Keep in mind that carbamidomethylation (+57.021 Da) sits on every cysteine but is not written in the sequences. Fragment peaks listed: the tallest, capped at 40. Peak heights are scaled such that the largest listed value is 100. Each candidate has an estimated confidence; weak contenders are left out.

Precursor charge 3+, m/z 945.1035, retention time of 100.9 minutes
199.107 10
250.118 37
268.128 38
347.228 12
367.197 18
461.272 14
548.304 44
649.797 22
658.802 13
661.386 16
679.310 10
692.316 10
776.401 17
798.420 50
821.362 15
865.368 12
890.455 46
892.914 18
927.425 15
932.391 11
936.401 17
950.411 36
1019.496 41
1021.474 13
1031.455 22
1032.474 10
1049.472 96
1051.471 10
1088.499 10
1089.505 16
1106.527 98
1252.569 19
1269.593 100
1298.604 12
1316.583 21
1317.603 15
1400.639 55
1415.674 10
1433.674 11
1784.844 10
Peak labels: 347.23 y3, 461.27 y4, 548.30 y5, 661.39 y6, 776.40 y7, 890.46 y8, 1019.50 y9, 1106.53 y10, 1269.59 y11, 1400.64 y12, 1784.84 y16, 892.91 y16^2, 692.32 b7, 821.36 b8, 950.41 b9, 1049.47 b10, 1433.67 b14, 1089.51 y10-17, 1252.57 y11-17, 932.39 b9-18, 1031.46 b10-18, 1316.58 b13-18, 1415.67 b14-18, 199.11 int(PT), 679.31 int(PTSVMY)
Proposed peptides: {"LAEGSAYEEVPTSVMYSENDISNSIK": "99%"}
Modified residues: none
Formula: C121H189N29O47S
Cleavages seen: 14 of 25
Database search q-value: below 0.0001
Residues whose order the peaks leave open: L1-Y7, P11-V14, S24-K26

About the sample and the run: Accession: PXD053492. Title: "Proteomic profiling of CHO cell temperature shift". Material from Cricetulus griseus was analysed. Sample details: strain: CHO-K1 (monoclonal antibody producing); material: cells; medium: SFM-II; treatment: temperature shift to 31 °C. Digest: trypsin. Instrument used: Orbitrap Eclipse. Fragmentation used: HCD.